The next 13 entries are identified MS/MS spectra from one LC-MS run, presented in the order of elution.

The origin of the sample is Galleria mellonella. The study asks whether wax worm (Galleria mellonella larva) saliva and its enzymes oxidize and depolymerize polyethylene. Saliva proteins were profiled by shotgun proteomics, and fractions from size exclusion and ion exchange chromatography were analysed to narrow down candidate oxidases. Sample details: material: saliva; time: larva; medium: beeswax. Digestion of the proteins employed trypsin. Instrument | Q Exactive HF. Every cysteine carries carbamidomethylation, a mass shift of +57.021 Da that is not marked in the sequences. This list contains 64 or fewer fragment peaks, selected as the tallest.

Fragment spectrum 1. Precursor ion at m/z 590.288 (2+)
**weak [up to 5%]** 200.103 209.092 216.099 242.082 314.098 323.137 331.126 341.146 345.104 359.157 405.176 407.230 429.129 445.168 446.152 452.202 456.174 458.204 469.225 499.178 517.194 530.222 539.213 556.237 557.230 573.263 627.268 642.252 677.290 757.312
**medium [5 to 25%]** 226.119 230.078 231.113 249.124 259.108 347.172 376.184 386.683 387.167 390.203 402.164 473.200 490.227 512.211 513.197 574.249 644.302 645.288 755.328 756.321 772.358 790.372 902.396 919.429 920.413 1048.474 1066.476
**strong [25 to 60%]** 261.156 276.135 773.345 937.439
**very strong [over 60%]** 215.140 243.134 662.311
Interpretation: LEFQATNDNK - confident, 99%
Identified fragments: y2 at 261.156 | y3 at 376.184 | y4 at 490.227 | y6 at 662.311 | y7 at 790.372 | y8 at 937.439 | y8 2+ at 469.225 | y9 at 1066.476 | b2 at 243.134 | b3 at 390.203 | y3-NH3 at 359.157 | y4-NH3 at 473.200 | y5-H2O at 573.263 | y5-NH3 at 574.249 | y6-H2O at 644.302 | y6-NH3 at 645.288 | y7-H2O at 772.358 | y7-NH3 at 773.345 | y7-H2O 2+ at 386.683 | y8-NH3 at 920.413 | y9-H2O at 1048.474 | b8-NH3 at 902.396 | a2 at 215.140 | QA internal at 200.103 | TN internal at 216.099 | ND internal at 230.078 | FQ internal at 276.135 | TND internal at 331.126 | FQA internal at 347.172 | EFQ-H2O internal at 387.167 | ATND internal at 402.164 | EFQ internal at 405.176 | TNDN internal at 445.168

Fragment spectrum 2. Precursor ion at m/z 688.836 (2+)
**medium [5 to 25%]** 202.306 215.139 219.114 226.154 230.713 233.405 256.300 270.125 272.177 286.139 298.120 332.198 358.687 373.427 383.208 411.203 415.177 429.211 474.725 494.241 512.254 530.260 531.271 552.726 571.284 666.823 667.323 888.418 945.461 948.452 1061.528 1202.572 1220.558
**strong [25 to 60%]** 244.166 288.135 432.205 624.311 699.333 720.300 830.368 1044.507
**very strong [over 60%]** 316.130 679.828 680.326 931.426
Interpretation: EWITMQRPCR - confident, 99%
Identified fragments: y3 at 432.205 | y5 2+ at 358.687 | y7 at 948.452 | y7 2+ at 474.725 | y8 at 1061.528 | y8 2+ at 531.271 | y9 2+ at 624.311 | b2 at 316.130 | b3 at 429.211 | b4 at 530.260 | b7 at 945.461 | y3-NH3 at 415.177 | y4-NH3 at 571.284 | y5-NH3 at 699.333 | y6-NH3 at 830.368 | y7-NH3 at 931.426 | y8-NH3 at 1044.507 | b2-H2O at 298.120 | b3-H2O at 411.203 | b4-H2O at 512.254 | a2 at 288.135 | parent-H2O 2+ at 679.828 | parent-NH3 2+ at 680.326 | IT internal at 215.139

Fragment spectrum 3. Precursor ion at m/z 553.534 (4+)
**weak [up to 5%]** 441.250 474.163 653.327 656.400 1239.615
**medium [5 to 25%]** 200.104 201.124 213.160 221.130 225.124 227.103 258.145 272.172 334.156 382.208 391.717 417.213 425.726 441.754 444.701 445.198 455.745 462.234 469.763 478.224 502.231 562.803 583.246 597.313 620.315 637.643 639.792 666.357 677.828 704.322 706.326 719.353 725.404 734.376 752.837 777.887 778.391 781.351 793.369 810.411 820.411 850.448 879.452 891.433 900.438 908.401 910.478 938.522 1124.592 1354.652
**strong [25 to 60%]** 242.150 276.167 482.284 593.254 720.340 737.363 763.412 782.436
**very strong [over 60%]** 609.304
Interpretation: VIAQSGTSIDDWGVGKDHVAR - confident, 99%
Identified fragments: y4 at 482.284 | y5 at 597.313 | y6 at 725.404 | y7 at 782.436 | y7 2+ at 391.717 | y8 2+ at 441.250 | y9 at 938.522 | y9 2+ at 469.763 | y10 at 1124.592 | y10 2+ at 562.803 | y11 at 1239.615 | y11 2+ at 620.315 | y12 at 1354.652 | y12 2+ at 677.828 | y13 2+ at 734.376 | y14 2+ at 777.887 | y17 2+ at 900.438 | b2 at 213.160 | y17-H2O 2+ at 891.433 | DDWG internal at 474.163 | y8 2+ M+1 at 441.754 | y14 2+ M+1 at 778.391

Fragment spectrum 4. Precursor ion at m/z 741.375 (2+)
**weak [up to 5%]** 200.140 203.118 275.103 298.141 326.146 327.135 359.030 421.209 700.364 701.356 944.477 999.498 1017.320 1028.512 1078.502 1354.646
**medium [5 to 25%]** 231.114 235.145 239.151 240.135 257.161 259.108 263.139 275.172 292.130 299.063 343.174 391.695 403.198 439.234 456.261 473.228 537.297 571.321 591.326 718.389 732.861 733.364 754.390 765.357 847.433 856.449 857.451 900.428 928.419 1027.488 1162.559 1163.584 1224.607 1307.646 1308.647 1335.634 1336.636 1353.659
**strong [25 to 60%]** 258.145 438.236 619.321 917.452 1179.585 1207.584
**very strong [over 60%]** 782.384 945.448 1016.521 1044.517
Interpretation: RGEIYYYVYQK - confident, 99%
Identified fragments: y2 at 275.172 | y3 at 438.236 | y5 at 700.364 | b3 at 343.174 | b4 at 456.261 | b5 at 619.321 | b6 at 782.384 | b6 2+ at 391.695 | b7 at 945.448 | b7 2+ at 473.228 | b8 at 1044.517 | b9 at 1207.584 | b10 at 1335.634 | y2-H2O at 257.161 | y2-NH3 at 258.145 | y3-NH3 at 421.209 | b3-NH3 at 326.146 | b4-NH3 at 439.234 | b6-NH3 at 765.357 | b7-NH3 at 928.419 | b8-NH3 at 1027.488 | a5 at 591.326 | a6 at 754.390 | a7 at 917.452 | a8 at 1016.521 | a9 at 1179.585 | a10 at 1307.646 | parent-NH3 2+ at 732.861 | YV-CO internal at 235.145 | YV internal at 263.139 | YQ internal at 292.130 | YY internal at 327.135 | parent-NH3 2+ M+1 at 733.364 | a10 M+1 at 1308.647 | b10 M+1 at 1336.636

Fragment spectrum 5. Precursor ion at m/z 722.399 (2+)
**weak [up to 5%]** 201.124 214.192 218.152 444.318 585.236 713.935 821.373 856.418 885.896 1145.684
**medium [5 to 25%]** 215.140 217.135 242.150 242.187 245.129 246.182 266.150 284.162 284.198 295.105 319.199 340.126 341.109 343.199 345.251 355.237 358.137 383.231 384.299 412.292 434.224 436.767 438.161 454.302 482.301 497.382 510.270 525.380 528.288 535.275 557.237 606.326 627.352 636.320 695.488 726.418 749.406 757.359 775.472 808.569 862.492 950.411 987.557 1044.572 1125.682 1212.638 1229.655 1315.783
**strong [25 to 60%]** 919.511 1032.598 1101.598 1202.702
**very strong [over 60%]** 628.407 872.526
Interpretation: TLQGGDPFPSVVVK - confident, 99%
Identified fragments: y2 at 246.182 | y3 at 345.251 | y4 at 444.318 | y6 at 628.407 | y7 at 775.472 | y8 at 872.526 | y8 2+ at 436.767 | y9 at 987.557 | y10 at 1044.572 | y11 at 1101.598 | y12 at 1229.655 | b2 at 215.140 | b3 at 343.199 | y12-NH3 at 1212.638 | y12-H2O 2+ at 606.326 | PSV-H2O internal at 266.150 | PSV internal at 284.162 | QGGD internal at 358.137 | PSVV internal at 383.231 | PSVVV internal at 482.301 | PFPSVV internal at 627.352
Further peaks fit a co-eluting peptide: KIGIIGLITTDTAK (2+, m/z 722.45): y2 at 218.152 | b2 at 242.187 | y3 at 319.199 | b4 at 412.292 | y4 at 434.224 | b5 at 525.380 | y5 at 535.275 | y6 at 636.320 | b7 at 695.488 | y7 at 749.406 | b8 at 808.569 | y8 at 862.492 | y9 at 919.511 | y10 at 1032.598 | y11 at 1145.684 | y12 at 1202.702 | y13 at 1315.783

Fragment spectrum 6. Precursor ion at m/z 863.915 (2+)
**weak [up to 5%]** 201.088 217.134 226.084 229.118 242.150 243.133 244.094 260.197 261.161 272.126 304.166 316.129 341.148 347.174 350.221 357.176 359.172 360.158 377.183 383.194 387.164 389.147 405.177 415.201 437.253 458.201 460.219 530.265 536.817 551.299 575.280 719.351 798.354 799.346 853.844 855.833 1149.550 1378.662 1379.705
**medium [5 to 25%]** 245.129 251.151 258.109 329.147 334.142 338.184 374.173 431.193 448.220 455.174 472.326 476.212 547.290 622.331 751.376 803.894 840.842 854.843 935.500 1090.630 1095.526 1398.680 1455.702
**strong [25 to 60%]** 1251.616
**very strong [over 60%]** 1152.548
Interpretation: AAEGFVGCALEANVYR - confident, 99%
Identified fragments: y2 at 338.184 | y3 at 437.253 | y4 at 551.299 | y5 at 622.331 | y6 at 751.376 | y8 at 935.500 | y9 at 1095.526 | y10 at 1152.548 | y11 at 1251.616 | y12 at 1398.680 | y13 at 1455.702 | b3 at 272.126 | b4 at 329.147 | b5 at 476.212 | b6 at 575.280 | y13-H2O 2+ at 719.351 | b5-H2O at 458.201 | a5 at 448.220 | a6 at 547.290 | AE internal at 201.088 | LE internal at 243.133 | AEG internal at 258.109 | GFV internal at 304.166 | EGF-H2O internal at 316.129 | EGF internal at 334.142 | NVY internal at 377.183 | AEGF internal at 405.177

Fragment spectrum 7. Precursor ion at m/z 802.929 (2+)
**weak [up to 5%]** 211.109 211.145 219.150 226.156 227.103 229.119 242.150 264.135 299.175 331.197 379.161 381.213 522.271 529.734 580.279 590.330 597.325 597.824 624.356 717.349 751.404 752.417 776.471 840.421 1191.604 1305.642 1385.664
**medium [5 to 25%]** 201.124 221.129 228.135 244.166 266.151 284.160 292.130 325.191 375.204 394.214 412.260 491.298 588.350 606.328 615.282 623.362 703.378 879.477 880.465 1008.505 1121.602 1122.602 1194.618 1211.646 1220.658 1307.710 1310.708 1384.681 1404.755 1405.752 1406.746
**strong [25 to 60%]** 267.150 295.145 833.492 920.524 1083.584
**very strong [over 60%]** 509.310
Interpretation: FFVQYSPLNPPAPK - confident, 99%
Identified fragments: y2 at 244.166 | y4 at 412.260 | y5 at 509.310 | y6 at 623.362 | y8 at 833.492 | y9 at 920.524 | y10 at 1083.584 | y11 at 1211.646 | y11 2+ at 606.328 | y12 at 1310.708 | b2 at 295.145 | b3 at 394.214 | b4 at 522.271 | y2-H2O at 226.156 | y11-NH3 at 1194.618 | y11-H2O 2+ at 597.325 | a2 at 267.150 | PL internal at 211.145 | VQ internal at 228.135 | QY-CO internal at 264.135 | PPA internal at 266.151 | QY internal at 292.130 | PLN internal at 325.191 | FVQ internal at 375.204 | QYS internal at 379.161 | PLNPPA internal at 590.330 | y11-H2O 2+ M+1 at 597.824

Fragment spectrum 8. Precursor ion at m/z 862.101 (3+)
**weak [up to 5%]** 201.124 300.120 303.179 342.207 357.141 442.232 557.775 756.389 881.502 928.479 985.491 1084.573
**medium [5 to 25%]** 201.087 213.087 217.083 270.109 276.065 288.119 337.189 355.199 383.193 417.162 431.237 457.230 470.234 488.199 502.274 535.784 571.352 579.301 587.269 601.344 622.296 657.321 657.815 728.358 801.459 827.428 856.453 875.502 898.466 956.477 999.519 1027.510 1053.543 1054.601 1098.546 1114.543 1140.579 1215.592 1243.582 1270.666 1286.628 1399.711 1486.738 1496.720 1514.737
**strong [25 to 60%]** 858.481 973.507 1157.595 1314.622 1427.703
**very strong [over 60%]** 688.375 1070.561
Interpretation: TDAEAVLREEEAISPDGLSVAQQR - confident, 99%
Identified fragments: y2 at 303.179 | y3 at 431.237 | y4 at 502.274 | y5 at 601.344 | y6 at 688.375 | y7 at 801.459 | y8 at 858.481 | y9 at 973.507 | y10 at 1070.561 | y10 2+ at 535.784 | y11 at 1157.595 | y11 2+ at 579.301 | y12 at 1270.666 | y18 2+ at 999.519 | y20 2+ at 1084.573 | b2 at 217.083 | b3 at 288.119 | b4 at 417.162 | b5 at 488.199 | b6 at 587.269 | b8 at 856.453 | b9 at 985.491 | b10 at 1114.543 | b10 2+ at 557.775 | b11 at 1243.582 | b11 2+ at 622.296 | b12 at 1314.622 | b12 2+ at 657.815 | b13 at 1427.703 | b14 at 1514.737 | y9-NH3 at 956.477 | y10-NH3 at 1053.543 | b3-H2O at 270.109 | b14-H2O at 1496.720 | a11 at 1215.592 | a12 at 1286.628 | a13 at 1399.711 | a14 at 1486.738 | AE internal at 201.087 | IS internal at 201.124 | PD internal at 213.087 | SPD internal at 300.120 | SPDG internal at 357.141 | PDGL internal at 383.193

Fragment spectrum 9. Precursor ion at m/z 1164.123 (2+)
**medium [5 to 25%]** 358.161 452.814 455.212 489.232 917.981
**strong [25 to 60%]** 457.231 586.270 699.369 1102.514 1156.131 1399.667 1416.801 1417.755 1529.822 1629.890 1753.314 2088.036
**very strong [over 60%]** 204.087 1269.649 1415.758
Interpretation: ELVDELVNPGVHVDSVIHEVK - fairly confident, 90%
Identified fragments: y13 at 1415.758 | y14 at 1529.822 | b4 at 457.231 | b5 at 586.270 | b6 at 699.369 | DEL internal at 358.161

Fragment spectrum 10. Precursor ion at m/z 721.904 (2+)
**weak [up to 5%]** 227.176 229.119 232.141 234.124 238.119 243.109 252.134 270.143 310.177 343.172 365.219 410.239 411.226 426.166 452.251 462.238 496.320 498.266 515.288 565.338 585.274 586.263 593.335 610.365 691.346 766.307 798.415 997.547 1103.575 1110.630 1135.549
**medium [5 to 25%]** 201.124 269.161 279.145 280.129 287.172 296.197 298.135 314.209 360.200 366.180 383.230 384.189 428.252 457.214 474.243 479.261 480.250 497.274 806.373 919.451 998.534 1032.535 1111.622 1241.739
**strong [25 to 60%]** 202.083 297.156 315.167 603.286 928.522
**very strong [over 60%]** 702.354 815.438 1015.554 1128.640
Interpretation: NSILSLLVENQGR - confident, 99%
Identified fragments: y2 at 232.141 | y3 at 360.200 | y4 at 474.243 | y5 at 603.286 | y6 at 702.354 | y7 at 815.438 | y8 at 928.522 | y9 at 1015.554 | y10 at 1128.640 | b2 at 202.083 | b3 at 315.167 | b4 at 428.252 | b5 at 515.288 | y3-NH3 at 343.172 | y4-NH3 at 457.214 | y5-H2O at 585.274 | y5-NH3 at 586.263 | y7-NH3 at 798.415 | y9-H2O at 997.547 | y9-NH3 at 998.534 | y10-H2O at 1110.630 | y10-NH3 at 1111.622 | b3-H2O at 297.156 | b4-H2O at 410.239 | b4-NH3 at 411.226 | b5-H2O at 497.274 | a3 at 287.172 | SI internal at 201.124 | IL internal at 227.176 | VE internal at 229.119 | NQ internal at 243.109 | SIL-H2O internal at 296.197 | SIL internal at 314.209

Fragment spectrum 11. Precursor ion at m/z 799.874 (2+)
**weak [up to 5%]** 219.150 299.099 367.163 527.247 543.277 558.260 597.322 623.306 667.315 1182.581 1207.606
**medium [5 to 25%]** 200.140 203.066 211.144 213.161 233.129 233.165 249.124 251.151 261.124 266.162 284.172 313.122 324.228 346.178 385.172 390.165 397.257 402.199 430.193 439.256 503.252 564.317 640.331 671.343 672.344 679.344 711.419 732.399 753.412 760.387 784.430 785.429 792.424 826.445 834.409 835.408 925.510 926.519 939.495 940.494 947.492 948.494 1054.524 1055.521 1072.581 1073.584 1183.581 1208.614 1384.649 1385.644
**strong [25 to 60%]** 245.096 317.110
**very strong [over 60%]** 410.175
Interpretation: SDNLPLIDTGYPM[Oxidation]F - confident, 99%
Identified fragments: y2 at 313.122 | y3 at 410.175 | b2 at 203.066 | b3 at 317.110 | b4 at 430.193 | b5 at 527.247 | b6 at 640.331 | b7 at 753.412 | y2-CH4SO at 249.124 | y3-CH4SO at 346.178 | b3-H2O at 299.099 | b6-NH3 at 623.306 | a4 at 402.199 | LPL internal at 324.228 | PLID internal at 439.256 | PLIDTG internal at 597.322

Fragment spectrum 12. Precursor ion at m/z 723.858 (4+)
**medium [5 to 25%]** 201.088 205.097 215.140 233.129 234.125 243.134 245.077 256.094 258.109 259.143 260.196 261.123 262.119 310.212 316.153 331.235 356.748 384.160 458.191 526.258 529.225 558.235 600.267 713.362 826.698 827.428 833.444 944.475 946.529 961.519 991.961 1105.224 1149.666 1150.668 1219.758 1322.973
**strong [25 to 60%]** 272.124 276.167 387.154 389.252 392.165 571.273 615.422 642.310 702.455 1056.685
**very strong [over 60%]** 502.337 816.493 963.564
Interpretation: ADAEALAAAGEGQWGTDESVFNSILITR - fairly confident, 90%
Identified fragments: y2 at 276.167 | y3 at 389.252 | y4 at 502.337 | y5 at 615.422 | y6 at 702.455 | y7 at 816.493 | y8 at 963.564 | y10 at 1149.666 | b3 at 258.109 | b4 at 387.154 | b5 at 458.191 | b6 at 571.273 | b7 at 642.310 | y2-NH3 at 259.143 | y8-NH3 at 946.529 | AE internal at 201.088 | IT internal at 215.140 | FN-CO internal at 234.125 | DE internal at 245.077 | FN internal at 262.119 | AEA internal at 272.124 | ESV internal at 316.153 | y10 M+1 at 1150.668

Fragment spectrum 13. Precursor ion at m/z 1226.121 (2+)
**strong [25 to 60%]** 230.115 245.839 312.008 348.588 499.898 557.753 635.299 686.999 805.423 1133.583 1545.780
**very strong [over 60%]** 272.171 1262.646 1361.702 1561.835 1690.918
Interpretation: FATQWQQSLVELSQGLDFTPR - fairly confident, 90%
Identified fragments: y2 at 272.171 | y7 at 805.423 | y10 at 1133.583 | y11 at 1262.646 | y12 at 1361.702 | y14 at 1561.835 | TQ internal at 230.115